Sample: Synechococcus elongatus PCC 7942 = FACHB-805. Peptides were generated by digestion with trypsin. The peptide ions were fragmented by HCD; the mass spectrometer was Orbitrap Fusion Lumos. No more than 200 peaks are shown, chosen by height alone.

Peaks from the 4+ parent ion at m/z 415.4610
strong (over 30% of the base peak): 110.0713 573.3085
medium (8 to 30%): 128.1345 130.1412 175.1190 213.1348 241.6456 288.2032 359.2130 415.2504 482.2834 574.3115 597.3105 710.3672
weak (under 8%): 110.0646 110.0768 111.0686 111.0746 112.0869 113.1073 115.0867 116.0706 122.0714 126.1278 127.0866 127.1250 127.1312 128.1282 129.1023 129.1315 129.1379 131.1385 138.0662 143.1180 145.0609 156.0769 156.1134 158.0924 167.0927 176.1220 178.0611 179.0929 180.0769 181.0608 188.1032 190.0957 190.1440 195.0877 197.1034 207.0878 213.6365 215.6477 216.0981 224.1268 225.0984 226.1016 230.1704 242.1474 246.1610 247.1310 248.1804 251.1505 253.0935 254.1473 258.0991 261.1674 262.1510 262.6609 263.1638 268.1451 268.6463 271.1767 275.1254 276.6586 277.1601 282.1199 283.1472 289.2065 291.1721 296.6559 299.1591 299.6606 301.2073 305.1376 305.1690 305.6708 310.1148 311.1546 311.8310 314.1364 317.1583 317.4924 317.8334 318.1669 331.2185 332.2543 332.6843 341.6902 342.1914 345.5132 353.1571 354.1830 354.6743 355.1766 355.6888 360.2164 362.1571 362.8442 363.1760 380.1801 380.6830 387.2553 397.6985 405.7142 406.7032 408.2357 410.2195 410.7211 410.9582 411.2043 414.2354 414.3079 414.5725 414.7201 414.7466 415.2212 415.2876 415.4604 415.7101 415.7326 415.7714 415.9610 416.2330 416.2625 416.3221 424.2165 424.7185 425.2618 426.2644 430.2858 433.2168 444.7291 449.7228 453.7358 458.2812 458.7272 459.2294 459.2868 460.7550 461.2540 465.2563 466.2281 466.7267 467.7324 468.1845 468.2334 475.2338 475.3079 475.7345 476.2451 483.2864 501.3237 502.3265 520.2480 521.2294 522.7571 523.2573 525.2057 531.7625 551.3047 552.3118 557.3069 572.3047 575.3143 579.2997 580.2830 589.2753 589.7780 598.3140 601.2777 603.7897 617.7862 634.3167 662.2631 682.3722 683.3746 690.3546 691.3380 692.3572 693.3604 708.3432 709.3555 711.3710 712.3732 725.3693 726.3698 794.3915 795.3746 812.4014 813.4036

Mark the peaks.
175.1190 (y1) | 288.2032 (y2) | 425.2618 (y3) | 213.1348 (y3(2+)) | 482.2834 (y4) | 241.6456 (y4(2+)) | 597.3105 (y5) | 299.1591 (y5(2+)) | 725.3693 (y6) | 812.4014 (y7) | 406.7032 (y7(2+)) | 475.2338 (y8(2+)) | 317.1583 (y8(3+)) | 362.8442 (y9(3+)) | 601.2777 (y10(2+)) | 359.2130 (b1) | 458.2812 (b2) | 573.3085 (b3) | 710.3672 (b4) | 355.6888 (b4(2+)) | 424.2165 (b5(2+)) | 283.1472 (b5(3+)) | 467.7324 (b6(2+)) | 531.7625 (b7(2+)) | 589.2753 (b8(2+)) | 617.7862 (b9(2+)) | 158.0924 (y1-NH3) | 271.1767 (y2-NH3) | 408.2357 (y3-NH3) | 465.2563 (y4-NH3) | 580.2830 (y5-NH3) | 708.3432 (y6-NH3) | 354.6743 (y6-NH3(2+)) | 794.3915 (y7-H2O) | 795.3746 (y7-NH3) | 397.6985 (y7-H2O(2+)) | 466.2281 (y8-H2O(2+)) | 692.3572 (b4-H2O) | 458.7272 (b6-H2O(2+)) | 522.7571 (b7-H2O(2+)) | 331.2185 (a1) | 430.2858 (a2) | 682.3722 (a4) | 410.9582 (prec-H2O(4+)) | 411.2043 (prec-NH3(4+)) | 415.4604 (prec(4+)) | 167.0927 (internal-GH-CO) | 188.1032 (internal-SQ-CO) | 195.0877 (internal-GH) | 197.1034 (internal-HS-CO) | 207.0878 (internal-HS-H2O) | 216.0981 (internal-SQ) | 225.0984 (internal-HS) | 247.1310 (internal-HH-CO) | 251.1505 (internal-HL) | 253.0935 (internal-DH) | 275.1254 (internal-HH) | 310.1148 (internal-N[Deamidated]GH) | 353.1571 (internal-HSQ) | 362.1571 (internal-HHS) | 468.1845 (internal-HSQN[Deamidated]) | 110.0713 (immonium H) | 112.0869 (immonium R-NH3) | 230.1704 (tag ion) | 126.1278 (tag reporter) | 127.1250 (tag reporter) | 127.1312 (tag reporter) | 128.1282 (tag reporter) | 128.1345 (tag reporter) | 129.1315 (tag reporter) | 129.1379 (tag reporter) | 130.1412 (tag reporter) | 131.1385 (tag reporter) | 111.0746 (immonium H+i) | 176.1220 (y1+i) | 213.6365 (y3(2+)+i) | 226.1016 (internal-HS+i) | 242.1474 (y4(2+)+i) | 289.2065 (y2+i) | 299.6606 (y5(2+)+i) | 317.4924 (y8(3+)+i) | 355.1766 (y6-NH3(2+)+i) | 360.2164 (b1+i) | 363.1760 (y9(3+)+i) | 415.7101 (prec(4+)+i) | 415.9610 (prec(4+)+2i) | 424.7185 (b5(2+)+i) | 426.2644 (y3+i) | 459.2294 (b6-H2O(2+)+i) | 459.2868 (b2+i) | 466.7267 (y8-H2O(2+)+i) | 468.2334 (b6(2+)+i) | 475.7345 (y8(2+)+i) | 483.2864 (y4+i) | 523.2573 (b7-H2O(2+)+i) | 574.3115 (b3+i) | 575.3143 (b3+2i) | 589.7780 (b8(2+)+i) | 598.3140 (y5+i) | 683.3746 (a4+i) | 693.3604 (b4-H2O+i) | 709.3555 (y6-NH3+i) | 711.3710 (b4+i) | 712.3732 (b4+2i) | 726.3698 (y6+i) | 813.4036 (y7+i)

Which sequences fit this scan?
1) [TMT6plex]-EVDHHSQN[Deamidated]GHLR, probability 0.99

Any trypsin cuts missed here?
None were missed.